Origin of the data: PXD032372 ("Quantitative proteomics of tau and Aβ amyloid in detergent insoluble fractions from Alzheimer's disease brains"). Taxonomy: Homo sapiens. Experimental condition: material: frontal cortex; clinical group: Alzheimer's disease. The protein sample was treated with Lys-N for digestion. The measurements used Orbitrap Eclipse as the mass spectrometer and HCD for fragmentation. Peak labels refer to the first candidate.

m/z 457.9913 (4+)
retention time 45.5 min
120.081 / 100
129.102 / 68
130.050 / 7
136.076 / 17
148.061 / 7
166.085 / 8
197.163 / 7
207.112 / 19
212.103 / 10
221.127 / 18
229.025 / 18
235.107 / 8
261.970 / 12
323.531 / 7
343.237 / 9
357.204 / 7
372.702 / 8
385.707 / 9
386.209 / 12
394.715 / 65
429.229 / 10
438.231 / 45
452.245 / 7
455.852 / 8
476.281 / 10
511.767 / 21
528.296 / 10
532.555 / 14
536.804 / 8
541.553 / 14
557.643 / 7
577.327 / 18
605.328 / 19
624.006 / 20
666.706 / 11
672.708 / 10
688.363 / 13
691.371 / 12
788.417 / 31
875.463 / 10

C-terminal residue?
Glycine (G).

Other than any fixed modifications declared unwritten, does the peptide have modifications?
No, nothing to report.

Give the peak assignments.
120.08 is imm(F) | 394.72 is y8 2+ | 438.23 is y9 2+ | 788.42 is y8 | 511.77 is y10 2+ | 207.11 is int(FS-CO) | 605.33 is b5 | 577.33 is y6 | 688.36 is b6-H2O | 691.37 is y7 | 476.28 is y5 | 875.46 is y9 | 429.23 is y9-H2O 2+ | 212.10 is int(PN) | 385.71 is y8-H2O 2+ | 343.24 is b3 | 235.11 is int(FS)

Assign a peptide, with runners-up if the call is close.
KLTFDTTFSPNTGKKSG, 99%

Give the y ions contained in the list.
y5, y6, y7, y8, y9 and y10.

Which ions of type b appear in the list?
b3 and b5.

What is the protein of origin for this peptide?
Non-selective voltage-gated ion channel VDAC2 (VDAC2, P45880), residues 107 to 123.